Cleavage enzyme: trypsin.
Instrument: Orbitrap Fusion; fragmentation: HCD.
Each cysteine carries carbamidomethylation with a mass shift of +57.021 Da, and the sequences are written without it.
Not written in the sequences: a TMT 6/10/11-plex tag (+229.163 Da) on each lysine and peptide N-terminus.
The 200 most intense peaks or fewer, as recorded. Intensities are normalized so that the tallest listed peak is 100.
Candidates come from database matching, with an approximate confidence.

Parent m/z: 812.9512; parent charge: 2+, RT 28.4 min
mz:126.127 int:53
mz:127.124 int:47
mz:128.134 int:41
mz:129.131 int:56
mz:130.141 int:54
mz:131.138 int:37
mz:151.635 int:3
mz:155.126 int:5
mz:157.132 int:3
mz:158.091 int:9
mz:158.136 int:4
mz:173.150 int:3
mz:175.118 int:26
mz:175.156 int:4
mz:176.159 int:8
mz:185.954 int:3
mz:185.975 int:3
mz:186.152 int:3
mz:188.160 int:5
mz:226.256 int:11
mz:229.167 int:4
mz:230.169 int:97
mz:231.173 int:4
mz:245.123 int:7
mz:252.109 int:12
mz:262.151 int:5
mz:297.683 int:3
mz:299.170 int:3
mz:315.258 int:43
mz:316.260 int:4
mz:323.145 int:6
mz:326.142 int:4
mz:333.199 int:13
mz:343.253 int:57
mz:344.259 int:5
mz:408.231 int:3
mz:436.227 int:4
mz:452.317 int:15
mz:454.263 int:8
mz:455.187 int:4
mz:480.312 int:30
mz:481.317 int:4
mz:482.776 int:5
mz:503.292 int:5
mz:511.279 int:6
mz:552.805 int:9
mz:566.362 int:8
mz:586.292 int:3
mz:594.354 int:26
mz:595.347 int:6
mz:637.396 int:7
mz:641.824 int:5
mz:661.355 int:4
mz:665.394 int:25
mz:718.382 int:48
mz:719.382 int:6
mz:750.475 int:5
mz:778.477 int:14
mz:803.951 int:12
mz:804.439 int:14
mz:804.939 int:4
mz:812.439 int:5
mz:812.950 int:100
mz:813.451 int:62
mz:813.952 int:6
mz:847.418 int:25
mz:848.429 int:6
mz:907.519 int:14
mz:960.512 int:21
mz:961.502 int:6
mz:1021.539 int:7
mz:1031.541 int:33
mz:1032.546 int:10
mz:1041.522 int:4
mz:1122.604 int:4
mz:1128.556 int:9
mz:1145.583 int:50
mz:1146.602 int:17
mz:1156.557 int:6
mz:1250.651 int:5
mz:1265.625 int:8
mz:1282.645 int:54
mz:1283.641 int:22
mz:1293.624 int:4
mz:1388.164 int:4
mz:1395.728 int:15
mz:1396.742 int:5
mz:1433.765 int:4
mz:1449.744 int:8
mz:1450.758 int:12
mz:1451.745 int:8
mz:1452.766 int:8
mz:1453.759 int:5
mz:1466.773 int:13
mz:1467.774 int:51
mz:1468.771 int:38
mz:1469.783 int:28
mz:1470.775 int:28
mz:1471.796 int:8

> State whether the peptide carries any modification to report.
No reportable modification.

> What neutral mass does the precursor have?
1623.888 Da, where the mass equals 2 times (m/z − 1.00728).

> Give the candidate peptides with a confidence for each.
LHNAIEGGTQLSR
Assignment confidence: secure
Alternatives: none in contention

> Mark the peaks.
tag reporter: 126.127
tag reporter: 127.124
tag reporter: 128.134
tag reporter: 129.131
tag reporter: 130.141
tag reporter: 131.138
y1-NH3: 158.091
y1: 175.118
cleaved tag: 230.169
cleaved tag M+1: 231.173
y2-NH3: 245.123
int. HN: 252.109
y2: 262.151
int. NAI: 299.170
a1: 315.258
a1 M+1: 316.260
int. HNA: 323.145
b1: 343.253
b1 M+1: 344.259
int. HNAI: 436.227
a2: 452.317
b6 2+: 454.263
b2: 480.312
b2 M+1: 481.317
b7 2+: 482.776
y4: 503.292
b8 2+: 511.279
b9-H2O 2+: 552.805
a3: 566.362
b3: 594.354
a4: 637.396
y12 2+: 641.824
y6: 661.355
b4: 665.394
y7: 718.382
y7 M+1: 719.382
a5: 750.475
b5: 778.477
precursor-H2O 2+: 803.951
precursor-NH3 2+: 804.439
precursor-NH3 2+ M+1: 804.939
precursor 2+: 812.950
precursor 2+ M+1: 813.451
precursor 2+ M+2: 813.952
y8: 847.418
y8 M+1: 848.429
b6: 907.519
y9: 960.512
y10: 1031.541
y10 M+1: 1032.546
b9: 1122.604
y11-NH3: 1128.556
y11: 1145.583
b10: 1250.651
y12-NH3: 1265.625
y12: 1282.645
y12 M+1: 1283.641
b12-NH3: 1433.765
b12: 1450.758